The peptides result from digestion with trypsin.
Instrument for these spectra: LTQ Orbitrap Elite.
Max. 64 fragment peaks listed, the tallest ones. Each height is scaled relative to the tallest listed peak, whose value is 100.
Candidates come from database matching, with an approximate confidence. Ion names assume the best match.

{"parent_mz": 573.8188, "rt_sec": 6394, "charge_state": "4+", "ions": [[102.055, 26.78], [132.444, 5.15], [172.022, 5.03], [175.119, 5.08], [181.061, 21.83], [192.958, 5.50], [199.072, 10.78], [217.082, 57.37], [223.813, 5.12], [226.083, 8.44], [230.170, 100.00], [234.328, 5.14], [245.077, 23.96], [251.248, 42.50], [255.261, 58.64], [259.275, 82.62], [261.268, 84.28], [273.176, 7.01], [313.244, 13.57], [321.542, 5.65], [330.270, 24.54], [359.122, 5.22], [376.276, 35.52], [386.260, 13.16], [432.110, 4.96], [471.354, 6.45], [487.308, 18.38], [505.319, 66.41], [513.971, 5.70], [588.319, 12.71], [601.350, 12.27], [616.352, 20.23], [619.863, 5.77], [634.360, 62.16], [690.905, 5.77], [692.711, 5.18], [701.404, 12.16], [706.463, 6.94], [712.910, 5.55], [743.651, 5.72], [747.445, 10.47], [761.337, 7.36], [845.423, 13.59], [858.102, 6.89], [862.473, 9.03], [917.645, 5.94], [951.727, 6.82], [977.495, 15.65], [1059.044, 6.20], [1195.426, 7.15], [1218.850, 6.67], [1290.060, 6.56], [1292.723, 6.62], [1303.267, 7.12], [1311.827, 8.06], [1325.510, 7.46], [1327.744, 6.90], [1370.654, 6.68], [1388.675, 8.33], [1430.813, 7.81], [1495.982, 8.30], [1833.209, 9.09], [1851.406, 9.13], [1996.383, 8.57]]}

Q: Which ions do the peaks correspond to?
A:
102.055,imm E
217.082,a2
230.170,cleaved tag
245.077,b2
359.122,b3
376.276,y1
487.308,y2-H2O
505.319,y2
588.319,int(K[TMT6plex]DD)
601.350,int(NEK[TMT6plex])
616.352,y3-H2O
634.360,y3
701.404,int(LK[TMT6plex]DD)
747.445,y4
845.423,b5
862.473,y5
977.495,y6

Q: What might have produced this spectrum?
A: DENEK[TMT6plex]LK[TMT6plex]DDLEEK[TMT6plex] (99%)